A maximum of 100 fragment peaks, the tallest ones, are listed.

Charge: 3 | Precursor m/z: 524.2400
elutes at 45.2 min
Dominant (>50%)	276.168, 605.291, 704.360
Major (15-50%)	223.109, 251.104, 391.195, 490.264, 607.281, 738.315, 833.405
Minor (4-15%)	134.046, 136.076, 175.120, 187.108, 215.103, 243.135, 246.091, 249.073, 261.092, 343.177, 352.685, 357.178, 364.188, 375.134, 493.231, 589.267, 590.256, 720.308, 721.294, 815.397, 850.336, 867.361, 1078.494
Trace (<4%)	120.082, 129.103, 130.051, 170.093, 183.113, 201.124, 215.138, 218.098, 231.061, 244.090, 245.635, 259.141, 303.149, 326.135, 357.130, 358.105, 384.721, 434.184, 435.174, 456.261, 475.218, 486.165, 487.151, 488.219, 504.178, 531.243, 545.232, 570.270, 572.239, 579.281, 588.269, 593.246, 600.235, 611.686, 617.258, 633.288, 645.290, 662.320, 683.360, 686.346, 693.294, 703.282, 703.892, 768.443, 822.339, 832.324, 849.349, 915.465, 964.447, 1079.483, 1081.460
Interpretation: SYLENMEVDVDTR
Reliability: 0.99
PTMs: none | Precursor mass error: +0.1 ppm | Bond coverage: 11 of 12 | Observed mass: 1569.698 Da | Order not fixed by the main ion series: S1-Y2
Peaks accounted for: y1 at 175.12 | y2 at 276.17 | y3 at 391.20 | y4 at 490.26 | y4^2 at 245.64 | y5 at 605.29 | y5^2 at 303.15 | y6 at 704.36 | y6^2 at 352.69 | y7 at 833.41 | y8 at 964.45 | y9 at 1078.49 | b2 at 251.10 | b3 at 364.19 | b4 at 493.23 | b5 at 607.28 | b6 at 738.32 | b7 at 867.36 | b9 at 1081.46 | y2-NH3 at 259.14 | y5-NH3 at 588.27 | y6-H2O at 686.35 | y7-H2O at 815.40 | b4-H2O at 475.22 | b5-H2O at 589.27 | b6-H2O at 720.31 | b6-NH3 at 721.29 | b7-H2O at 849.35 | b7-NH3 at 850.34 | a2 at 223.11 | a5 at 579.28 | int(VD-CO) at 187.11 | int(VD) at 215.10 | int(LE-CO) at 215.14 | int(NM-CO) at 218.10 | int(LE) at 243.14 | int(NM) at 246.09 | int(ME) at 261.09 | int(LEN) at 357.18 | int(ENM) at 375.13 | int(LENM) at 488.22 | int(ENME) at 504.18 | Y immonium at 136.08

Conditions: The sample was sourced from Homo sapiens. Fragmentation by HCD.